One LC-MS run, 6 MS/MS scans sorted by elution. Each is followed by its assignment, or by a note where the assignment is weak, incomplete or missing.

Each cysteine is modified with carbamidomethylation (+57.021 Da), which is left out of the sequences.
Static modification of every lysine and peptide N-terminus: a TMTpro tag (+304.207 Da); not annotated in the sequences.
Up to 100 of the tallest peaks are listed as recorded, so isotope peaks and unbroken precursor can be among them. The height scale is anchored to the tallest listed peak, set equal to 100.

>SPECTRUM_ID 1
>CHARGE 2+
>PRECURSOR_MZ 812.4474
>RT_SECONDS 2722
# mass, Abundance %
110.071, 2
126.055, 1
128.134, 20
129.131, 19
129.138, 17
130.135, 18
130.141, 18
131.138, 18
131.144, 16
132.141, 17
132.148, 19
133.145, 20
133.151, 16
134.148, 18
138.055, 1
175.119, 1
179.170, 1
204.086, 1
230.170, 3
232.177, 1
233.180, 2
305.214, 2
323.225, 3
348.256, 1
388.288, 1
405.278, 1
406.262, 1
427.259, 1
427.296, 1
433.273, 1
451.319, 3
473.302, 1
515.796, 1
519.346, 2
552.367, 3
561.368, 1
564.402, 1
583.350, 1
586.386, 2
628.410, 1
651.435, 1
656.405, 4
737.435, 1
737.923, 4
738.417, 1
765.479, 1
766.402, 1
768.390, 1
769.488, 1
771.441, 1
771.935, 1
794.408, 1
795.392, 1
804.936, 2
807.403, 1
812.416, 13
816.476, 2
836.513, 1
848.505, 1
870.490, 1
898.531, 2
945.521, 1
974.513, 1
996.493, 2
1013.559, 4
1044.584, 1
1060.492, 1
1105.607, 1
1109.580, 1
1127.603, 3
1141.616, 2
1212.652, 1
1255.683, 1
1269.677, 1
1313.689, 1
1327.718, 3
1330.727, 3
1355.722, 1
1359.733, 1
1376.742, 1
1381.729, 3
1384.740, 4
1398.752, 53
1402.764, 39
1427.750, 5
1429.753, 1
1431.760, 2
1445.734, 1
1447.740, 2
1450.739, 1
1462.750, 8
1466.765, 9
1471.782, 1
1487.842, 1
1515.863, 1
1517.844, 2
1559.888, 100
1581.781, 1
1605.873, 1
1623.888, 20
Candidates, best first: unknown
Precursor neutral mass: 1622.880 Da

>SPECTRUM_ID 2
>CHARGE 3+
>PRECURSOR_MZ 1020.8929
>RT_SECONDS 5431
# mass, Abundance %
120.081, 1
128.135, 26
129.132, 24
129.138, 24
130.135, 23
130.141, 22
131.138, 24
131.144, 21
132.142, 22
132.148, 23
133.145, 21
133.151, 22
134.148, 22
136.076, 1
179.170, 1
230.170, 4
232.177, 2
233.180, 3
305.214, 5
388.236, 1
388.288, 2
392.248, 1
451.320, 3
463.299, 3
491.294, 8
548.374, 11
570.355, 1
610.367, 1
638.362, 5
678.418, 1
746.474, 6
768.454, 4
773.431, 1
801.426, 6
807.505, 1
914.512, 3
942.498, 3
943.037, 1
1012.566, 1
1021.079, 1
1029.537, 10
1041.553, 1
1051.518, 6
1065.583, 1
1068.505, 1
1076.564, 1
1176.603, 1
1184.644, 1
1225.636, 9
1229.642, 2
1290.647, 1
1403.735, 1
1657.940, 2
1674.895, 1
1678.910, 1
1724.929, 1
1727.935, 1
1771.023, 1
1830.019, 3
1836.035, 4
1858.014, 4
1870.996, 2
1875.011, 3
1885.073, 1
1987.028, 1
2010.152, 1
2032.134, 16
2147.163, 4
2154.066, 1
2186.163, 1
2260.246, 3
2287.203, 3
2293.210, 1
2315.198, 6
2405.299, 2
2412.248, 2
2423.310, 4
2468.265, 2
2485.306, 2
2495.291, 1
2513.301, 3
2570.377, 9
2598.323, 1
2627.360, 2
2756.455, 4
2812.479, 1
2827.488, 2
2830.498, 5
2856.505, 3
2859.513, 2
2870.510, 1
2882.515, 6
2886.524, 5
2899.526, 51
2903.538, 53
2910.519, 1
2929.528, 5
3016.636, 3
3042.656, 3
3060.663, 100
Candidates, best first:
1. WFYIDFGGLKPSGSEPTPK and a sodium ion in place of a proton (+21.982 Da), position not fixed by the fragments [0.90]
Precursor neutral mass: 3059.657 Da
Ion assignments:
120.08	Imm-F
128.14	tag reporter
129.13	tag reporter
129.14	tag reporter
130.14	tag reporter
130.14	tag reporter
131.14	tag reporter
131.14	tag reporter
132.14	tag reporter
132.15	tag reporter
133.15	tag reporter
133.15	tag reporter
134.15	tag reporter
136.08	Imm-Y
305.21	tag ion
451.32	y1
463.30	a1
491.29	b1
548.37	y2
610.37	a2
638.36	b2
746.47	y4
773.43	a3
801.43	b3
914.51	b4
943.04	y13++
1029.54	b5
1041.55	y7
1176.60	b6
1225.64	y9
1290.65	b8
1403.74	b9
1657.94	y10
1771.02	y11
1836.04	b10
1885.07	y13
2032.13	y14
2147.16	y15
2260.25	y16
2287.20	a15
2315.20	b15
2405.30	y17-H2O
2412.25	b16
2423.31	y17
2485.31	a17
2495.29	b17-H2O
2513.30	b17
2570.38	y18
3060.66	precursor

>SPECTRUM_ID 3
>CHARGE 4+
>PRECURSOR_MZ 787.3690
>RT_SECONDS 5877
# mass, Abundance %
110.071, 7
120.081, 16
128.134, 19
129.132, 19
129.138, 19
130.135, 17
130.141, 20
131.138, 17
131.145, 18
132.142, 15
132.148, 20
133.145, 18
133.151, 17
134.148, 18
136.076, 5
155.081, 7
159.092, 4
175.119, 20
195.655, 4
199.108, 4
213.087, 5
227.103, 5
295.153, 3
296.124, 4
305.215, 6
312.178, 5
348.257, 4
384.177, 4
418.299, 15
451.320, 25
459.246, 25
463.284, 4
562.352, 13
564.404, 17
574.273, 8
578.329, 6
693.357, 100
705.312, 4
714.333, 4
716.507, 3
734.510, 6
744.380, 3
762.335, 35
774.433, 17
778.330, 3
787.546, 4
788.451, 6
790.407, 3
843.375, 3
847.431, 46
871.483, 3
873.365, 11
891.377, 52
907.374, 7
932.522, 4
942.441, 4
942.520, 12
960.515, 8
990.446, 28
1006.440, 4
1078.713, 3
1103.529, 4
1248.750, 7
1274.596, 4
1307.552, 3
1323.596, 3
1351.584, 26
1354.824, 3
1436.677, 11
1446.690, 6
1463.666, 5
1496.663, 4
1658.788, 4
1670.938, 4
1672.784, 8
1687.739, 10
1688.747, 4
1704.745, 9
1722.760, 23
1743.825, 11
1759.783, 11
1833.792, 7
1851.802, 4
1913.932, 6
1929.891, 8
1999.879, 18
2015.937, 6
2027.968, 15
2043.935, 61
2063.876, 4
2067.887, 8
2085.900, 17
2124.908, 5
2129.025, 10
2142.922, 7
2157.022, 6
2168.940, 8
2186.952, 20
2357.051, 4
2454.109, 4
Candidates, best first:
1. ICDPGLTSFEPEALGNLVEGMDFHR with a calcium ion in place of two protons (+37.947 Da); the site is not settled [0.90]
Precursor neutral mass: 3145.447 Da
Ion assignments:
110.07	Imm-H
120.08	Imm-F
128.13	tag reporter
129.13	tag reporter
129.14	tag reporter
130.14	tag reporter
130.14	tag reporter
131.14	tag reporter
131.15	tag reporter
132.14	tag reporter
132.15	tag reporter
133.15	tag reporter
133.15	tag reporter
134.15	tag reporter
155.08	int PG
175.12	y1
199.11	int EP-CO
213.09	int DP
227.10	int EP
295.15	y2-NH3
305.22	tag ion
312.18	y2
418.30	b1
459.25	y3
574.27	y4
578.33	b2
693.36	b3
705.31	y5
762.34	y6
790.41	b4
847.43	b5
873.37	y7-H2O
891.38	y7
932.52	a6
960.52	b6
990.45	y8
1103.53	y9
1274.60	y11
1704.75	y15-H2O
1722.76	y15
1759.78	b13
1833.79	y16-H2O
1851.80	y16
1929.89	b15
2015.94	a16
2043.94	b16
2067.89	y18-H2O
2085.90	y18
2129.03	a17
2157.02	b17
2168.94	y19-H2O
2186.95	y19
2357.05	y21
2454.11	y22

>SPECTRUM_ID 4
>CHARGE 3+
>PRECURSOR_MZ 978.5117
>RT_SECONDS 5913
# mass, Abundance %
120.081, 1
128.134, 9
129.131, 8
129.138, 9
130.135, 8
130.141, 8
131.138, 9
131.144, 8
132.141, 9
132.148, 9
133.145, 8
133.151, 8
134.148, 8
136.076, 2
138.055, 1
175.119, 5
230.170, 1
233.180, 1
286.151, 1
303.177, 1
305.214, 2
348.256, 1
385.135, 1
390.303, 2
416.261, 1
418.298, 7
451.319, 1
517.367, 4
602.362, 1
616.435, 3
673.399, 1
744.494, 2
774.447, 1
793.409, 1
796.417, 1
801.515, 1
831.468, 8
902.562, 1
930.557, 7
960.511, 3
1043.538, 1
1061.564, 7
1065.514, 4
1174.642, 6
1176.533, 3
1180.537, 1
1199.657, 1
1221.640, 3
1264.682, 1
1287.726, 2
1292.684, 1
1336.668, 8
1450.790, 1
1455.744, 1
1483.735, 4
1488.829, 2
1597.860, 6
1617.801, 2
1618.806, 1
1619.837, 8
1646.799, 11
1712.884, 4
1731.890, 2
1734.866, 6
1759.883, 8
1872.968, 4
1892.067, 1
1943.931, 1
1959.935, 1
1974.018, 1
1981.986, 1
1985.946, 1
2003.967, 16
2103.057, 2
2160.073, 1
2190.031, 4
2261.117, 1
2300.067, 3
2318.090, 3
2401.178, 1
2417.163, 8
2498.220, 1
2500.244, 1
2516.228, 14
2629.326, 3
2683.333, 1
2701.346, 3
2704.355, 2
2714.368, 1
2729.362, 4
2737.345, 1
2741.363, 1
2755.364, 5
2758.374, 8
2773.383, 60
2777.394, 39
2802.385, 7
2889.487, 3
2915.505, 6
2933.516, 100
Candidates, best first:
1. IVVQGEPGDDFYIITEGTASVLQR + a sodium ion in place of a proton (+21.982 Da) (site open) [0.90]
Precursor neutral mass: 2932.513 Da
Ion assignments:
120.08	Imm-F
128.13	tag reporter
129.13	tag reporter
129.14	tag reporter
130.14	tag reporter
130.14	tag reporter
131.14	tag reporter
131.14	tag reporter
132.14	tag reporter
132.15	tag reporter
133.15	tag reporter
133.15	tag reporter
134.15	tag reporter
136.08	Imm-Y
175.12	y1
286.15	y2-NH3
303.18	y2
305.21	tag ion
390.30	a1
416.26	y3
418.30	b1
517.37	b2
602.36	y5
616.44	b3
673.40	y6
744.49	b4
774.45	y7
801.52	b5
831.47	y8
902.56	a6
930.56	b6
960.51	y9
1043.54	y10-H2O
1061.56	y10
1174.64	y11
1221.64	b9
1287.73	y12
1336.67	b10
1450.79	y13
1455.74	a11
1483.74	b11
1597.86	y14
1618.81	a12
1646.80	b12
1712.88	y15
1731.89	a13
1759.88	b13
1872.97	b14
1974.02	b15
1985.95	y18-H2O
2003.97	y18
2103.06	b16
2160.07	b17
2190.03	y20
2261.12	b18
2300.07	y21-H2O
2318.09	y21
2401.18	b20-H2O
2417.16	y22
2498.22	y23-H2O
2500.24	b21-H2O
2516.23	y23
2933.52	precursor

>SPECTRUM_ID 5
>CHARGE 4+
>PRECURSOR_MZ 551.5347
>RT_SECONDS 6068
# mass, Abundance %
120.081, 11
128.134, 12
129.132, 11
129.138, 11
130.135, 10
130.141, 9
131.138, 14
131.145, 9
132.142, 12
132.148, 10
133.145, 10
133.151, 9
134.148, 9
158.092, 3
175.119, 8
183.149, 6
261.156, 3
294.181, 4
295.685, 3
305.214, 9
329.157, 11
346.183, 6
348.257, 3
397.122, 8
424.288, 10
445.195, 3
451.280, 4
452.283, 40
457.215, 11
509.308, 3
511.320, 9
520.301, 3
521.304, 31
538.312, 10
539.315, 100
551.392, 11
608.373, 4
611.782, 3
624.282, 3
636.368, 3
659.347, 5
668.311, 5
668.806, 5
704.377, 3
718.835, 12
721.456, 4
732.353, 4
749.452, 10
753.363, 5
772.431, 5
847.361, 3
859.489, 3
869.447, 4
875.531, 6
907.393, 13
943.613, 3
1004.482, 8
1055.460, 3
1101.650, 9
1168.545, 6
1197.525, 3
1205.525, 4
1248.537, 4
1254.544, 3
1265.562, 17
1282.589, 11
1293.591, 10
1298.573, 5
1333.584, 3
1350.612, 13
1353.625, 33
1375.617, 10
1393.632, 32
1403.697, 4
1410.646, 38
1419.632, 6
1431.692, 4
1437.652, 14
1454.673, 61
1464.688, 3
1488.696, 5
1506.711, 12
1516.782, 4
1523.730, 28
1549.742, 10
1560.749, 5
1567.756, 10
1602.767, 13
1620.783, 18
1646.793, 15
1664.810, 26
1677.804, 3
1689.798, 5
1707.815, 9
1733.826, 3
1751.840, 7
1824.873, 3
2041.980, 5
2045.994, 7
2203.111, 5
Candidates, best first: no peptide assigned
Precursor neutral mass: 2202.110 Da

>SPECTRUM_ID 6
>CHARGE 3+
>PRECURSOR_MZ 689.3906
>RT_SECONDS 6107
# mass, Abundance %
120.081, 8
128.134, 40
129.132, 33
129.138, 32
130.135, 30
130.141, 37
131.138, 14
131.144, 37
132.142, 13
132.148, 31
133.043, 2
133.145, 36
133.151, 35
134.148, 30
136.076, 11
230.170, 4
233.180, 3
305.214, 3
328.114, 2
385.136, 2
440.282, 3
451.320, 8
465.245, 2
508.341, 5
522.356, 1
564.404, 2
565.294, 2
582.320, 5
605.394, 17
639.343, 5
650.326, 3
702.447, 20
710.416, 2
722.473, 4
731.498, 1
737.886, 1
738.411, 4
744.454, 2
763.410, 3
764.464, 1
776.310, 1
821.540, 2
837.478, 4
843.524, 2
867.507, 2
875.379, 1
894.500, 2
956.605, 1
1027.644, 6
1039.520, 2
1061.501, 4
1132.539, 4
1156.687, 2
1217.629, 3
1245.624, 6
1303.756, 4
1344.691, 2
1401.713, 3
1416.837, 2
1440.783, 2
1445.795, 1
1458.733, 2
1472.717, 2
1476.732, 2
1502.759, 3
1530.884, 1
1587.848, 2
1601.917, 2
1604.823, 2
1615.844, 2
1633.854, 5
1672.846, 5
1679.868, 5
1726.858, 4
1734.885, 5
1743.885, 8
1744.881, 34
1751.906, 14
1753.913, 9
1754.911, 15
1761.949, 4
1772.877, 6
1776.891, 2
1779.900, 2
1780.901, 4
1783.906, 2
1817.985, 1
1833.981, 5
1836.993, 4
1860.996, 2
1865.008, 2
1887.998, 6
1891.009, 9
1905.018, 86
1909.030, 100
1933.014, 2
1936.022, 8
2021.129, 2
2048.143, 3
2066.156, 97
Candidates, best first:
1. CANLFEALVGTLK and a sodium ion in place of a proton (+21.982 Da), position not fixed by the fragments [0.40]
Precursor neutral mass: 2065.150 Da
Ion assignments:
120.08	Imm-F
128.13	tag reporter
129.13	tag reporter
129.14	tag reporter
130.14	tag reporter
130.14	tag reporter
131.14	tag reporter
131.14	tag reporter
132.14	tag reporter
132.15	tag reporter
133.04	Imm-C(cam)
133.15	tag reporter
133.15	tag reporter
134.15	tag reporter
305.21	tag ion
451.32	y1
465.25	b1
564.40	y2
650.33	b3
722.47	y4
763.41	b4
821.54	y5
1061.50	b6
1132.54	b7
1156.69	y8
1217.63	a8
1245.62	b8
1303.76	y9
1344.69	b9
1401.71	b10
1416.84	y10
1502.76	b11
1530.88	y11
1587.85	a12
1601.92	y12
1615.84	b12
2066.16	precursor

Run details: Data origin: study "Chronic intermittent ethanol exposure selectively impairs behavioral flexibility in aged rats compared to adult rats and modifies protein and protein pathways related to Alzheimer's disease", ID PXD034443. The sample is from Rattus norvegicus. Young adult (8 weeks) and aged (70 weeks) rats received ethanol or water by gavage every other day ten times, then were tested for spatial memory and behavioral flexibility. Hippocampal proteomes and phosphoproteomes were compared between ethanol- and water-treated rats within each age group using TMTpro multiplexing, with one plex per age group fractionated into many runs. The sample: material: hippocampus; time: aged (70 weeks old at start); tmt mix: ethanol gavage and water gavage rats; fraction: 23. enzyme=trypsin. The instrument in this experiment was Q Exactive HF.